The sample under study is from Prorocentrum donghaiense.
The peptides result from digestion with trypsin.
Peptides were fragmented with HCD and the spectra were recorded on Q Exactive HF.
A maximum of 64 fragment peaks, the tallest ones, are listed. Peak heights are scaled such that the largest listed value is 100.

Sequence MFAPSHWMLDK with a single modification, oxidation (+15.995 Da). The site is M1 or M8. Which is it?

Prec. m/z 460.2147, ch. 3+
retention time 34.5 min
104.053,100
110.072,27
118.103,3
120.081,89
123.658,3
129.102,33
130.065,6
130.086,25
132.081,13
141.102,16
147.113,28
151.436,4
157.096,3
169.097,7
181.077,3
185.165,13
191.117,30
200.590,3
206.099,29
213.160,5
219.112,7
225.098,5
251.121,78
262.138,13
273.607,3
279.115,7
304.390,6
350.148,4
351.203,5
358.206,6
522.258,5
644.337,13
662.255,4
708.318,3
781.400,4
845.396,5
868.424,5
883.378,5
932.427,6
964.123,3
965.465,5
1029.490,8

The modification resides on M8; written in full, MFAPSHWM[+15.9949]LDK. Placement on M8 fits b2 at 279.115, y6 at 845.396 and y7 at 932.427; placement on M1 does not.

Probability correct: 99%
Ions assigned:
  104.053 Imm-M
  110.072 Imm-H
  120.081 Imm-F
  129.102 y1-H2O
  130.086 y1-NH3
  141.102 internal AP-CO
  147.113 y1
  169.097 internal AP
  191.117 internal FA-CO
  219.112 internal FA
  225.098 internal SH
  251.121 a2
  262.138 y2
  279.115 b2
  350.148 b3
  522.258 y4
  644.337 y5-CH4SO
  781.400 y6-CH4SO
  845.396 y6
  868.424 y7-CH4SO
  932.427 y7